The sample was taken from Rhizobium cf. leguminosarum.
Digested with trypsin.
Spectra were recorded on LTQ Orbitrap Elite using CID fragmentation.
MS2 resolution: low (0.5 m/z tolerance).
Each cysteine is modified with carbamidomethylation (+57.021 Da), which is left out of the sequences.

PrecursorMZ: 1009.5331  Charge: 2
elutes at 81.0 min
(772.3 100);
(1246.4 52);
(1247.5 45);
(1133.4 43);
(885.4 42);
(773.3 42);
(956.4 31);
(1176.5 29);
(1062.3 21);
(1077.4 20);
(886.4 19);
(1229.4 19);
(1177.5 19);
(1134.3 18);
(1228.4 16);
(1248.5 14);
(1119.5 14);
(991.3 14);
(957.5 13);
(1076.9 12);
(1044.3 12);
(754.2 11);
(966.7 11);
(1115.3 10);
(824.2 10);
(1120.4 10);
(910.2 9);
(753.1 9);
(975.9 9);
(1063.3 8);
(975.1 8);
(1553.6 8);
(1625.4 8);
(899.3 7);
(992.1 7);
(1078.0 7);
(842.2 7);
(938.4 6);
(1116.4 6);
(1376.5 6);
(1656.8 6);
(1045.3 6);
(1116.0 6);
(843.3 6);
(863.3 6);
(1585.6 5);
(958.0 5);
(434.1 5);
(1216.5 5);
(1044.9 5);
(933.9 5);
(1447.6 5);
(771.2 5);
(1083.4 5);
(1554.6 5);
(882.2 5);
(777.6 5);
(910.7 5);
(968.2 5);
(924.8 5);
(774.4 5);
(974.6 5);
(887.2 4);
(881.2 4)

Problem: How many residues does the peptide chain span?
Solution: Number of residues: 20.

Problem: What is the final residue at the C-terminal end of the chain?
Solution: That is arginine (R).

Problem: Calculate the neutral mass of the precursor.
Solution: Computed: 2017.052 Da. Method: (m/z − 1.00728) × 2.

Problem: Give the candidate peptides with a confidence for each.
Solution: ATVELGAEAGYALPQLATSR [99%]

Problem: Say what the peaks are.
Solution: y4+ at 434.1; b8-H2O+ at 753.1; y7-H2O+ or b8-NH3+ at 754.2; b8+ at 771.2; y7+ at 772.3; y7+ iso1 at 773.3; b9-H2O+ at 824.2; b9+ at 842.2; b10-H2O+ at 881.2; y8+ at 885.4; y8+ iso1 at 886.4; b10+ at 899.3; y9-H2O+ at 938.4; y9+ at 956.4; y9+ iso1 at 957.5; b11-H2O+ at 1044.3; b11+ at 1062.3; b11+ iso1 at 1063.3; b12-H2O+ at 1115.3; y10+ at 1119.5; y10+ iso1 at 1120.4; b12+ at 1133.4; b12+ iso1 at 1134.3; y11+ at 1176.5; y11+ iso1 at 1177.5; b13-H2O+ at 1228.4; y12-H2O+ or b13-NH3+ at 1229.4; b13+ at 1246.4; y13+ at 1376.5; y14+ at 1447.6

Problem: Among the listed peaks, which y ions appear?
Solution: y4, y7, y8, y9, y10, y11, y13 and y14.

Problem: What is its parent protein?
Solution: Efflux transporter periplasmic adaptor subunit (A4A59_23395, A0A154IH28, Rhizobium leguminosarum), residues 296 to 315; number of other genes with the same peptide: 16.